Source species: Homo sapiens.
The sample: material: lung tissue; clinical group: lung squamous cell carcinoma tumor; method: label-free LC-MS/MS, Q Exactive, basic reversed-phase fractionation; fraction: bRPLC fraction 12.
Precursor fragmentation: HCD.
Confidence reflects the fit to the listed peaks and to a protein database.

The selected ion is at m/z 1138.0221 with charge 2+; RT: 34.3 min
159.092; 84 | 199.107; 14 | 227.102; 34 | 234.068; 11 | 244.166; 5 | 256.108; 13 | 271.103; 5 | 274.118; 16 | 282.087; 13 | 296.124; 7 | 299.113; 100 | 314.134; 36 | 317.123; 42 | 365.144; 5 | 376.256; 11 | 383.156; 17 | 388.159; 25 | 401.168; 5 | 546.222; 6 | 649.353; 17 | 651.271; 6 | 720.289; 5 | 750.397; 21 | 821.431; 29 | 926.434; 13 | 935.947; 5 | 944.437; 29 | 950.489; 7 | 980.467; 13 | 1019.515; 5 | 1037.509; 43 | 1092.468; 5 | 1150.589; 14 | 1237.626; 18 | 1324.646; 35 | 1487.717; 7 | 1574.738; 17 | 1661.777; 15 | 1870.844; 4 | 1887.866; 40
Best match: (carb)-SWAPESSYSSISEATGSETKK
Match probability: 0.99
Elemental formula: C96H147N25O39
Mass error: +0.4 ppm
Backbone bonds with an ion: 14 of 20
From protein: Platelet-activating factor acetylhydrolase IB subunit beta (PAFAH1B1, P43034)
Taxon: Homo sapiens
Marked peaks: 159.092 immonium W, 199.107 internal-PE-CO, 227.102 internal-PE, 296.124 internal-PES-H2O, 299.113 b2-H2O, 314.134 internal-PES, 317.123 b2, 376.256 y3, 388.159 b3, 649.353 y6, 750.397 y7, 821.431 y8, 944.437 y18^2+, 950.489 y9, 1019.515 y10-H2O, 1037.509 y10, 1150.589 y11, 1237.626 y12, 1324.646 y13, 1487.717 y14, 1574.738 y15, 1661.777 y16, 1870.844 y18-NH3, 1887.866 y18